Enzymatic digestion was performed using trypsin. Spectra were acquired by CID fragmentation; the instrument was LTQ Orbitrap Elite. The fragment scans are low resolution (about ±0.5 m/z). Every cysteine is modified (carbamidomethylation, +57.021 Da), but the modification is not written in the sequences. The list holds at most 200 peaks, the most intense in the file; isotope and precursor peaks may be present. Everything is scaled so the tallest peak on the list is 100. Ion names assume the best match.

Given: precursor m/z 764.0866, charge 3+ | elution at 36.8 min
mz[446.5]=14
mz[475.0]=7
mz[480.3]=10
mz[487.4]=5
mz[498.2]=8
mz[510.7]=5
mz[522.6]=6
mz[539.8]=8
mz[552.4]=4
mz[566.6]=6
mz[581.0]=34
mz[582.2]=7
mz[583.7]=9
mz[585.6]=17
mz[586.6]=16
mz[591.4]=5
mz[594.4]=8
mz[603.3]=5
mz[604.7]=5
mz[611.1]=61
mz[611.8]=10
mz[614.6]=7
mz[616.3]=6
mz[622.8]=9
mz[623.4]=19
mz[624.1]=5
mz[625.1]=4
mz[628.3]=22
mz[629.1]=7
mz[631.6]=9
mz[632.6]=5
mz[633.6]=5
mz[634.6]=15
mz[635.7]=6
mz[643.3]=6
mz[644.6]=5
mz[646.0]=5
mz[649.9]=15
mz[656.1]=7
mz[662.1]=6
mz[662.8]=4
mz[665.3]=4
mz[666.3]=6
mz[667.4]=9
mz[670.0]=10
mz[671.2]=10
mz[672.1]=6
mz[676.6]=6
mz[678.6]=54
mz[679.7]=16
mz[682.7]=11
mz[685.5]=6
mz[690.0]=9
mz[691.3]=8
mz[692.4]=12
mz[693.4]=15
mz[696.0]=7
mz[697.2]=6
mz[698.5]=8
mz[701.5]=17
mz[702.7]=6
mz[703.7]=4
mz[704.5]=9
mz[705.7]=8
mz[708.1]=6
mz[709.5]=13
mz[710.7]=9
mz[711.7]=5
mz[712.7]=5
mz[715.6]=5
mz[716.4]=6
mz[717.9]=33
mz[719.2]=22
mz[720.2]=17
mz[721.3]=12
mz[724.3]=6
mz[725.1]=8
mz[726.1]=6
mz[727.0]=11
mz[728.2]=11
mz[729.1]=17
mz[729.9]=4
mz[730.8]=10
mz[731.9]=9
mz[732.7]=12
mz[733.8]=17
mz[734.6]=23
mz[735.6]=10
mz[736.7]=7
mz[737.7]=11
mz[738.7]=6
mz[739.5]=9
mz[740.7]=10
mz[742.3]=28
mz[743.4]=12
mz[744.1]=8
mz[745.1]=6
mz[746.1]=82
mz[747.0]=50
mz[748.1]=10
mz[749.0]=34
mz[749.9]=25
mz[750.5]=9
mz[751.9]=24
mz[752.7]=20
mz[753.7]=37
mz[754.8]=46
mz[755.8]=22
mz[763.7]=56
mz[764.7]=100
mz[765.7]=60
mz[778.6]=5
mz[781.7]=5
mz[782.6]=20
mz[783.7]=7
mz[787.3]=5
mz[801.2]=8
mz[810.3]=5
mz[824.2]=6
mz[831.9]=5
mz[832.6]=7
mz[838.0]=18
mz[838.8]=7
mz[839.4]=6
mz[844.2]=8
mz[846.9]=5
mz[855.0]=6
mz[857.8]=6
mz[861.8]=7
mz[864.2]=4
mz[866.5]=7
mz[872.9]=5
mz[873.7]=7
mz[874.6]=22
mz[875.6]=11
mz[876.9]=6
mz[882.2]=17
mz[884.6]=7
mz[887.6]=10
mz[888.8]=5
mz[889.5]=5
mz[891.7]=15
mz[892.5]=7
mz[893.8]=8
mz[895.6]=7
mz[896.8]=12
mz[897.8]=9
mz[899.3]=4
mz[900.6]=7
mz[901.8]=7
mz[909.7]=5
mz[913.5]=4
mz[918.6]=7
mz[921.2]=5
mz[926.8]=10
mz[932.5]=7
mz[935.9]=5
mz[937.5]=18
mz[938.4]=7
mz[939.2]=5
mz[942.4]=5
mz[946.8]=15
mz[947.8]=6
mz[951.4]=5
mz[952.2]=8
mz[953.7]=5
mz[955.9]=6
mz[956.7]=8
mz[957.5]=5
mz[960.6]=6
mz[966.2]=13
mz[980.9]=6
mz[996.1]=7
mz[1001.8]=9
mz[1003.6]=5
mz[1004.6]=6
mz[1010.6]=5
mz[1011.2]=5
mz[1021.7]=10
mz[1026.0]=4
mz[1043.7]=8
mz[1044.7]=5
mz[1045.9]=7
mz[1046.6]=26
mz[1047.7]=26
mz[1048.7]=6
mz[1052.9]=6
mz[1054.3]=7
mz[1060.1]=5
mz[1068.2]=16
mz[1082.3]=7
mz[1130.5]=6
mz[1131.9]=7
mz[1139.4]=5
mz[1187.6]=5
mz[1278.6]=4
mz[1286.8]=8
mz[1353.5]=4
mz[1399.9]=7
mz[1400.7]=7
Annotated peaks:
ion	m/z
y(8)	891.7
y(9) +L	1004.6
y(11)++ +GV	581.0
y(13)++ +TE	696.0
y(16)++ +GLN	838.0
y(17)+++ +R	611.1
b(5)	616.3
b(10)	1130.5
b(11) +G	1187.6
b(11)++	594.4
b(14)++ +VLP	749.0
y(8) iso1	892.5
Shortlist:
* ACIDRGLNTEGVLPGPLRVPR [95%]
Modifications: only the fixed ones
Formula: C98H168N32O29S
Monoisotopic mass: 2289.2376 Da
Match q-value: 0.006
Order not fixed by the main ion series: A1-D4, G6-N8, T9-E10, G15-R21